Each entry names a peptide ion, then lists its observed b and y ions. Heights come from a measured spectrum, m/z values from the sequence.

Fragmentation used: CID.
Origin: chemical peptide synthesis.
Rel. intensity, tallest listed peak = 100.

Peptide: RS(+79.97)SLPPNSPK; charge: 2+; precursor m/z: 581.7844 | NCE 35
<peaks>
[919.403, 3] b8
[839.462, 7] y8
[832.371, 3] b7
[752.430, 3] y7
[639.346, 68] y6
[621.276, 6] b5
[542.293, 19] y5
[524.223, 100] b4
[508.732, 1] b9²⁺
[503.734, 1] y9²⁺
[460.205, 2] b8²⁺
[445.241, 1] y4
[411.139, 1] b3
[331.198, 3] y3
[324.107, 5] b2
[271.650, 1] y5²⁺
[244.166, 6] y2
</peaks>

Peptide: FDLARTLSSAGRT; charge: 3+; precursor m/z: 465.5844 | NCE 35
<peaks>
[904.489, 1] b8
[817.457, 6] b7
[704.373, 6] b6
[638.344, 6] b12²⁺
[624.339, 34] y12²⁺
[603.325, 6] b5
[578.289, 43] y6
[566.825, 100] y11²⁺
[560.293, 3] b11²⁺
[531.783, 14] b10²⁺
[510.283, 51] y10²⁺
[496.264, 6] b9²⁺
[491.257, 19] y5
[474.765, 11] y9²⁺
[452.748, 13] b8²⁺
[447.224, 27] b4
[409.232, 37] b7²⁺
[404.225, 16] y4
[396.714, 4] y8²⁺
[376.187, 10] b3
[352.690, 4] b6²⁺
[346.190, 1] y7²⁺
[333.188, 20] y3
[302.166, 1] b5²⁺
[289.648, 7] y6²⁺
[263.103, 29] b2
[246.132, 4] y5²⁺
</peaks>

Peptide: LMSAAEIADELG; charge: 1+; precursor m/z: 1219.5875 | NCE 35
<peaks>
[1144.555, 100] b11
[1031.471, 77] b10
[975.463, 2] y10
[902.429, 24] b9
[817.394, 2] y8
[787.402, 12] b8
[746.357, 2] y7
[716.365, 12] b7
[617.314, 2] y6
[603.281, 5] b6
</peaks>

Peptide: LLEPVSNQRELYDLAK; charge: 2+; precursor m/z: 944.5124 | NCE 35
<peaks>
[1741.912, 7] b15
[1670.875, 9] b14
[1661.849, 1] y14
[1557.791, 28] b13
[1532.807, 10] y13
[1442.764, 9] b12
[1336.686, 7] y11
[1279.700, 9] b11
[1249.654, 3] y10
[1166.616, 7] b10
[1135.611, 3] y9
[1037.574, 3] b9
[1007.552, 5] y8
[887.970, 8] y15²⁺
[881.473, 3] b8
[871.460, 5] b15²⁺
[851.451, 2] y7
[835.941, 5] b14²⁺
[831.428, 24] y14²⁺
[779.399, 12] b13²⁺
[766.907, 100] y13²⁺
[753.414, 1] b7
[722.408, 6] y6
[718.381, 2] y12²⁺
[668.846, 4] y11²⁺
[640.354, 2] b11²⁺
[625.330, 1] y10²⁺
[609.324, 6] y5
[583.812, 1] b10²⁺
[552.339, 2] b5
[446.261, 6] y4
[331.234, 12] y3
</peaks>

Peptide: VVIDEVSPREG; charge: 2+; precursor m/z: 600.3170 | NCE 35
<peaks>
[1001.490, 37] y9
[995.552, 4] b9
[888.406, 32] y8
[839.451, 2] b8
[773.379, 14] y7
[742.398, 25] b7
[655.366, 46] b6
[644.336, 30] y6
[562.801, 29] b10²⁺
[556.298, 39] b5
[550.783, 4] y10²⁺
[545.268, 100] y5
[501.249, 24] y9²⁺
[498.280, 3] b9²⁺
[458.236, 65] y4
[444.707, 2] y8²⁺
[427.255, 9] b4
[361.183, 3] y3
[312.228, 5] b3
[199.144, 11] b2
</peaks>

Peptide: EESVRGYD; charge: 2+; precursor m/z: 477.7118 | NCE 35
<peaks>
[825.374, 7] y7
[821.379, 5] b7
[696.331, 56] y6
[658.315, 7] b6
[609.299, 17] y5
[601.294, 2] b5
[510.231, 100] y4
[445.193, 7] b4
[413.190, 12] y7²⁺
[411.193, 22] b7²⁺
[354.130, 37] y3
[348.669, 54] y6²⁺
[346.124, 2] b3
[297.108, 17] y2
[259.092, 15] b2
</peaks>

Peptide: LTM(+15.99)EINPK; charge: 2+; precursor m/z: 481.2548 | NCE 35
<peaks>
[848.418, 11] y7
[747.371, 100] y6
[718.344, 15] b6
[604.301, 13] b5
[600.335, 38] y5
[491.217, 9] b4
[471.293, 23] y4
[424.713, 74] y7²⁺
[374.189, 64] y6²⁺
[362.174, 4] b3
[358.208, 34] y3
[244.166, 21] y2
[215.139, 26] b2
</peaks>

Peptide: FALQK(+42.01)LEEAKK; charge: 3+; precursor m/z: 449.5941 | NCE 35
<peaks>
[887.520, 1] y7
[743.445, 2] b6
[717.414, 2] y6
[630.361, 6] b5
[604.330, 7] y5
[600.835, 62] b10²⁺
[564.835, 100] y9²⁺
[508.293, 15] y8²⁺
[475.287, 4] y4
[444.263, 6] y7²⁺
[436.747, 1] b7²⁺
[372.226, 1] b6²⁺
[359.211, 2] y6²⁺
[346.245, 2] y3
[332.197, 2] b3
[315.684, 2] b5²⁺
[219.113, 20] b2
[147.113, 1] y1
</peaks>

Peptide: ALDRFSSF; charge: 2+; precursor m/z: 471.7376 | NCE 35
<peaks>
[871.431, 2] y7
[777.389, 100] b7
[758.347, 94] y6
[690.357, 79] b6
[643.320, 12] y5
[603.325, 24] b5
[487.219, 13] y4
[456.257, 22] b4
[436.219, 14] y7²⁺
[389.198, 8] b7²⁺
[345.682, 4] b6²⁺
[340.150, 16] y3
[322.164, 4] y5²⁺
[300.155, 7] b3
[253.118, 58] y2
[228.632, 5] b4²⁺
[185.128, 25] b2
[166.086, 48] y1
</peaks>

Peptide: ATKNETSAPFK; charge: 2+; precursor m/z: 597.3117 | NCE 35
<peaks>
[1047.510, 7] b10
[1021.531, 11] y9
[900.442, 1] b9
[893.436, 91] y8
[803.389, 18] b8
[779.393, 30] y7
[732.352, 5] b7
[650.351, 33] y6
[645.320, 4] b6
[561.793, 32] y10²⁺
[549.303, 17] y5
[544.273, 13] b5
[511.269, 100] y9²⁺
[462.271, 14] y4
[415.230, 10] b4
[391.234, 47] y3
[301.187, 3] b3
[294.181, 5] y2
</peaks>

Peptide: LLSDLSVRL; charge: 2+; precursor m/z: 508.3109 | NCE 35
<peaks>
[902.531, 11] y8
[884.520, 11] b8
[789.446, 100] y7
[728.419, 4] b7
[702.414, 11] y6
[587.388, 28] y5
[542.318, 13] b5
[474.303, 33] y4
[451.769, 28] y8²⁺
[442.764, 74] b8²⁺
[429.234, 61] b4
[395.227, 22] y7²⁺
[387.271, 15] y3
[314.207, 7] b3
[288.203, 9] y2
[227.175, 35] b2
</peaks>

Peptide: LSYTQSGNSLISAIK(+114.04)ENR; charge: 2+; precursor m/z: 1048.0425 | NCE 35
<peaks>
[1920.966, 2] b17
[1806.923, 3] b16
[1677.881, 7] b15
[1630.851, 4] y14
[1502.792, 23] y13
[1435.743, 6] b14
[1415.760, 17] y12
[1358.739, 7] y11
[1322.659, 3] b13
[1251.622, 2] b12
[1244.696, 16] y10
[1164.589, 11] b11
[1157.664, 13] y9
[1051.505, 1] b10
[991.500, 19] y17²⁺
[947.984, 9] y16²⁺
[938.421, 5] b9
[931.496, 100] y7
[903.965, 2] b16²⁺
[866.453, 9] y15²⁺
[851.389, 4] b8
[844.464, 23] y6
[815.929, 5] y14²⁺
[773.426, 23] y5
[751.900, 1] y13²⁺
[737.346, 2] b7
[680.325, 2] b6
[660.342, 58] y4
[593.293, 3] b5
[465.234, 2] b4
[418.204, 11] y3
</peaks>